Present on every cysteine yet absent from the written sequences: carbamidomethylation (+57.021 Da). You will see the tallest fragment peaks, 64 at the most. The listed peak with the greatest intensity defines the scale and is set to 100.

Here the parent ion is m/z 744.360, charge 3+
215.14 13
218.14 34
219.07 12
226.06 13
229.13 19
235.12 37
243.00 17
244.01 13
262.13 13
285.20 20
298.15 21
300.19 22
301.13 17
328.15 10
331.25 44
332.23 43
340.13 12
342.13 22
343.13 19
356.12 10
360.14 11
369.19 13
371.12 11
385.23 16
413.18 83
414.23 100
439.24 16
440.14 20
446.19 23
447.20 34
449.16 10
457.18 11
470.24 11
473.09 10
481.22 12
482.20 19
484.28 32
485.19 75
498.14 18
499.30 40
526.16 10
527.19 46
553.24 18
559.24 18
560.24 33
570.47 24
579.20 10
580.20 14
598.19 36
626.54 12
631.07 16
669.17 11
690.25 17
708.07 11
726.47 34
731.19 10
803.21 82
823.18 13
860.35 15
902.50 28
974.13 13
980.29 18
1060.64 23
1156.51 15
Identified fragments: y2 = 262.13, y5 = 579.20, y7 = 823.18, y10 = 1156.51, y14++ = 803.21, y18++ = 974.13, b3 = 285.20, b4 = 356.12, b10++ = 481.22, y6-H2O = 690.25
Ranking: {"AVNAATVPHVDGYIDESTESR": "fairly high, 90%"}
PTMs: none; Calculated mass: 2230.0502 Da; Cleavages seen: 8 of 20; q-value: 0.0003; Organism: Bacillus subtilis; Neutral mass: 2230.058 Da

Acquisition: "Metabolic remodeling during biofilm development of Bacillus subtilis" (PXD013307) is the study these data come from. The sample is from Bacillus subtilis subsp. subtilis NCIB 3610 = ATCC 6051 = DSM 10. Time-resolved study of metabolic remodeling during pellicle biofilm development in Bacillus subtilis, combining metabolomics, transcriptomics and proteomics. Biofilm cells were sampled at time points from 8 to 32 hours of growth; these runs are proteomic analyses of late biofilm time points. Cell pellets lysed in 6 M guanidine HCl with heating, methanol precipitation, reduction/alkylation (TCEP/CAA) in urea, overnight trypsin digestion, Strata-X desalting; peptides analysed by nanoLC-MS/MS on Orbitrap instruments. Sample conditions: strain: NCIB 3610; material: pellicle biofilm cells; time: 28 h. Enzymatic digestion was performed using trypsin. The technique used to fragment the peptides was HCD. The fragment scans are low resolution (about ±0.5 m/z).